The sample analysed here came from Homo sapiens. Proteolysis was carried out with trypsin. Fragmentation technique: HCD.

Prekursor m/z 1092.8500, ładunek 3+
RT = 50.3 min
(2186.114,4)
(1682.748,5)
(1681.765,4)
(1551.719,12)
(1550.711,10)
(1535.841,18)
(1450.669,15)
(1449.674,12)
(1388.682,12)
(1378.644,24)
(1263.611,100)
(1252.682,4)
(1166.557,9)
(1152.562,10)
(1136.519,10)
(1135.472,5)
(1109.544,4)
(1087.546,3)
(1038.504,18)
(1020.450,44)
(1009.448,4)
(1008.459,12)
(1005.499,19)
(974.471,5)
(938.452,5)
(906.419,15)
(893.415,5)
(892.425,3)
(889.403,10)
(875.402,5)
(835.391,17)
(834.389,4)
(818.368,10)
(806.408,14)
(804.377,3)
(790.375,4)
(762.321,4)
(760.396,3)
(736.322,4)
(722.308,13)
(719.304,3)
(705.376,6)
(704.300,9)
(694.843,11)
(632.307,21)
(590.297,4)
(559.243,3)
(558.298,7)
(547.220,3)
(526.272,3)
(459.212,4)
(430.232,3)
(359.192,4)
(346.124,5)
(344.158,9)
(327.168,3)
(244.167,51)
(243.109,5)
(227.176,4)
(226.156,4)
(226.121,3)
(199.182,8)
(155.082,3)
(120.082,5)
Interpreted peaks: 244.17 [y2 +PK], 359.19 [y3 +D], 430.23 [y4 +A], 558.30 [y5 +Q], 806.41 [y7 +TF], 1038.50 [y9 +TM], 1109.54 [y10 +A], 1166.56 [y11 +G], 1263.61 [y12 +P], 632.31 [y12++], 1378.64 [y13 +D], 1449.67 [y14 +A], 1550.71 [y15 +T], 1681.77 [y16 +M], 459.21 [b4], 736.32 [b6 +YN], 835.39 [b7 +V], 906.42 [b8 +A], 1005.50 [b9 +V], 1152.56 [b10 +F], 226.16 [y2-H2O], 719.30 [b6-NH3], 818.37 [b7-NH3], 889.40 [b8-NH3], 155.08 [internal-PG], 226.12 [internal-PGA], 243.11 [internal-NQ], 327.17 [internal-PGAT], 344.16 [internal-TNQ], 346.12 [internal-SEE], 120.08 [F immonium], 1450.67 [y14 isotope], 1551.72 [y15 isotope]
Possible identities: {"ISEEYNVAVFVTNQMTADPGATMTFQADPK at M+1": "65%", "ISEEYNVAVFVTN[Deamidated]QMTADPGATMTFQADPK": "15%", "ISEEYNVAVFVTNQ[Deamidated]MTADPGATMTFQADPK": "10%"}
Source protein: Meiotic recombination protein DMC1/LIM15 homolog (DMC1, Q14565)
Neutral mass: 3275.528 Da (M+1 peak)